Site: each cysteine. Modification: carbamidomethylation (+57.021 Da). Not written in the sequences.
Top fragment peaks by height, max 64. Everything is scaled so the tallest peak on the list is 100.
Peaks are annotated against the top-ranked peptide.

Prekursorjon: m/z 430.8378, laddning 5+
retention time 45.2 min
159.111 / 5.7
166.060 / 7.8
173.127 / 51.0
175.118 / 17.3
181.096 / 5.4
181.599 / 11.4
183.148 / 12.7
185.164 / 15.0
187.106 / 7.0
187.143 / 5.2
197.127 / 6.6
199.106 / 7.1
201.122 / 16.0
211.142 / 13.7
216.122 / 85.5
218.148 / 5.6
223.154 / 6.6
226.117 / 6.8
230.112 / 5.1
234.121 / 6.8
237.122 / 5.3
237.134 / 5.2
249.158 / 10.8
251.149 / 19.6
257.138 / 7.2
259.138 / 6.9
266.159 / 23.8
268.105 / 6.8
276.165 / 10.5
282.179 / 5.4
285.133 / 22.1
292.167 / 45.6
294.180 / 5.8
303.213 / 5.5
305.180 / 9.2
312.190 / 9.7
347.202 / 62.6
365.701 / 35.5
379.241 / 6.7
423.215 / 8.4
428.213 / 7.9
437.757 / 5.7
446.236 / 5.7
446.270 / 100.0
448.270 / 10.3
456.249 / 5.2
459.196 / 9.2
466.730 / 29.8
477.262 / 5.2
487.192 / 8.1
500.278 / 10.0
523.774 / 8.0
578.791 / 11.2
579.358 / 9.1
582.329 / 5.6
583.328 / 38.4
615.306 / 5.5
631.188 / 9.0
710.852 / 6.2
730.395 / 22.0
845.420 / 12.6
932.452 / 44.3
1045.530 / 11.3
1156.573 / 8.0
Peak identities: {"175.118": "y1", "276.165": "y2", "347.202": "y3", "446.270": "y4", "583.328": "y5", "292.167": "y5^2", "730.395": "y6", "365.701": "y6^2", "845.420": "y7", "423.215": "y7^2", "932.452": "y8", "466.730": "y8^2", "1045.530": "y9", "187.106": "b2", "259.138": "y2-NH3", "1156.573": "y10-NH3", "578.791": "y10-NH3^2", "282.179": "b3-H2O", "379.241": "b7-H2O^2", "159.111": "a2", "173.127": "internal SL-CO", "181.096": "internal PT-H2O", "199.106": "internal PT", "201.122": "internal SL", "223.154": "internal LH-CO", "230.112": "internal TQ", "237.134": "internal HV", "251.149": "internal LH", "257.138": "internal FH-CO", "266.159": "internal HK", "285.133": "internal FH", "428.213": "internal PTTQ", "487.192": "internal SDFH"}
Match: VSLLHKPTTQISDFHVATR (firm)
Elemental formula: C96H156N28O28
Calculated monoisotopic mass: 2149.1644 Da
Precursor mass error: -5.5 ppm
Matched intensity: 67%
Bonds covered: 10 of 18
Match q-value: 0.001
From protein: Beta-galactosidase (lacZ, P00722)
Residues: 213-231
Species: Escherichia coli
Observed mass: 2149.153 Da
Order not fixed by the main ion series: V1-S2, L3-Q10

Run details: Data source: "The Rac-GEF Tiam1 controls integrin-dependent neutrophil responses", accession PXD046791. Source organism: Mus musculus. Experimental condition: material: neutrophils; treatment: fMLP; bait GST-Rac1-G15A; extract: GST-Rac1-G15A pull-down, high-pH reversed-phase fractions. Protease: trypsin. Fragmentation was carried out by HCD, with Orbitrap Fusion Lumos as the instrument.